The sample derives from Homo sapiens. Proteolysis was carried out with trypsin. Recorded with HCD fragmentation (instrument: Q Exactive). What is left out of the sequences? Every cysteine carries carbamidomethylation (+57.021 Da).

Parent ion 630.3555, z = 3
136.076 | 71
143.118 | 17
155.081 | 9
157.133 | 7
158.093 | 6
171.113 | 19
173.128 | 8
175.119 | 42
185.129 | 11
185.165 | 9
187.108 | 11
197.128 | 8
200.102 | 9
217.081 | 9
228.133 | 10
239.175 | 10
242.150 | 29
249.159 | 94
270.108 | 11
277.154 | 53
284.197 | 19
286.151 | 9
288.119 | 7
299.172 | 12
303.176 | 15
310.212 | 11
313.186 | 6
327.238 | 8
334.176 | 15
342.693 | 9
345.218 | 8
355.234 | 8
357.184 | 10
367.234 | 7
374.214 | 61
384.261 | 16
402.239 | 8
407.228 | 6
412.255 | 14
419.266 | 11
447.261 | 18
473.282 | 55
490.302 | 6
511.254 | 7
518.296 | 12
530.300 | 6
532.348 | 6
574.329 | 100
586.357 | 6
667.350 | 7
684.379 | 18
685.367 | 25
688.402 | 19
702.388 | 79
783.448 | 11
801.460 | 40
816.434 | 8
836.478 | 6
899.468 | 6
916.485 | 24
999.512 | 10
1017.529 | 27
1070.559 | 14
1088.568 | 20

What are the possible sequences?
LYIGLAGLATDVQTVAQR
Match confidence: 98%
Also possible: nothing close

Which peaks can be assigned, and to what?
y5 574.329
a2 249.159
y6 702.388
imm(Y) 136.076
y3 374.214
y4 473.282
b2 277.154
y1 175.119
y7 801.460
internal-GLA 242.150
y9 1017.529
y6-NH3 685.367
y8 916.485
y10 1088.568
internal-IGL 284.197
internal-IG 171.113
b7 688.402
y6-H2O 684.379
b4 447.261
internal-IG-CO 143.118
y2 303.176
internal-YIG 334.176
y10-H2O 1070.559
internal-VAQ 299.172
y7-H2O 783.448
internal-ATD-H2O 270.108
a4 419.266
internal-LA 185.129
internal-VQ 228.133
y9-H2O 999.512
y3-NH3 357.184
internal-TD 217.081
y6-H2O^2 342.693
internal-AQ 200.102
y2-NH3 286.151
internal-IGLA 355.234
internal-LA-CO 157.133
internal-ATD 288.119
internal-AGLA 313.186
y1-NH3 158.093

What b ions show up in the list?
b2, b4 and b7.